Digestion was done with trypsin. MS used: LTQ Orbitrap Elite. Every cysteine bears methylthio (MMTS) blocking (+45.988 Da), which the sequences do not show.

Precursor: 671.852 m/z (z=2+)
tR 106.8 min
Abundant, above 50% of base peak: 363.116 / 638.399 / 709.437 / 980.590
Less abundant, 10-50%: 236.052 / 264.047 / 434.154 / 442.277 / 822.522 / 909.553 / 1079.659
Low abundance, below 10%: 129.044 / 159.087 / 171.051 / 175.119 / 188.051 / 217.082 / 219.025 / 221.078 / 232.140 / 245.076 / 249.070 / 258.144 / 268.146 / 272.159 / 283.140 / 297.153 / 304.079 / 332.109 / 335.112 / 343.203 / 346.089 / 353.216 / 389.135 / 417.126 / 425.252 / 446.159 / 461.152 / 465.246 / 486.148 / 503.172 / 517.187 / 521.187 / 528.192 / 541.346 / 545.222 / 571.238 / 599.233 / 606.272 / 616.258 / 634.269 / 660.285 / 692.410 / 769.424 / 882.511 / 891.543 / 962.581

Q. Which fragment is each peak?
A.
y1+ +R	175.119
y2+ +G	232.140
y4+ +PL	442.277
y5+ +V	541.346
y6+ +P	638.399
y7+ +A	709.437
y8+ +L	822.522
y9+ +S	909.553
y10+ +A	980.590
y11+ +V	1079.659
b2+ +NC	264.047
b3+ +V	363.116
b4+ +A	434.154
b5+ +S	521.187
b6+ +L	634.269
y4-NH3+	425.252
y7-NH3+	692.410
y9-H2O+	891.543
y10-H2O+	962.581
b3-NH3+	346.089
b4-NH3+	417.126
b5-H2O+	503.172
b6-H2O+	616.258
a2+	236.052
a6+	606.272
int(VAS)	258.144
int(ASL)	272.159

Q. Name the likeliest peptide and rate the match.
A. NCVASLAPVPLGR
Probability correct: 99%